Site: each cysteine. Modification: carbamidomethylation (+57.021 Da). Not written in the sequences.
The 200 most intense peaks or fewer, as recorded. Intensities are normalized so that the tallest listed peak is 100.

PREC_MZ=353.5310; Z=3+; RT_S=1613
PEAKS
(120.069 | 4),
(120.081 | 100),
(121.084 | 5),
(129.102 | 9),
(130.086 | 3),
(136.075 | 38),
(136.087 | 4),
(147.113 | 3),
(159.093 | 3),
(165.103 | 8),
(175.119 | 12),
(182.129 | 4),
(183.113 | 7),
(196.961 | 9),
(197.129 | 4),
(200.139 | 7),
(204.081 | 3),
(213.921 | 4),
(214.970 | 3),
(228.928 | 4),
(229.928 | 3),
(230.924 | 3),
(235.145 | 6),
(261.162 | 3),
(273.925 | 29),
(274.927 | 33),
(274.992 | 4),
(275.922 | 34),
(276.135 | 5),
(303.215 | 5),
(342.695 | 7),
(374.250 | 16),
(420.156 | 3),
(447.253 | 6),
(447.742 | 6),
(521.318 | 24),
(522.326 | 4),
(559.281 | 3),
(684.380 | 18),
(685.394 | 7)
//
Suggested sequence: FQVYFAKR
How sure: 99%
Next best: none in contention
Modifications: none
Chemical formula: C52H75N13O11
Theoretical neutral mass: 1057.5709 Da
Precursor error: +0.3 ppm
Share of listed intensity explained: 55%
Order not shown by the fragments: F1-Q2
Fragment annotation: y1 (175.119), y2 (303.215), y3 (374.250), y4 (521.318), y4^2 (261.162), y5 (684.380), y5^2 (342.695), b2 (276.135), y7-NH3^2 (447.742), AK internal (200.139), Imm-F (120.081), Imm-Y (136.075), Imm-F 13C (121.084), y4 13C (522.326)

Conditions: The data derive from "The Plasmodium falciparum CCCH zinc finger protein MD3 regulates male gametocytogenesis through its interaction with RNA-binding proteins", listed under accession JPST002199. The sample: organism: Plasmodium falciparum. Proteolysis was carried out with trypsin. Ion dissociation was performed by HCD.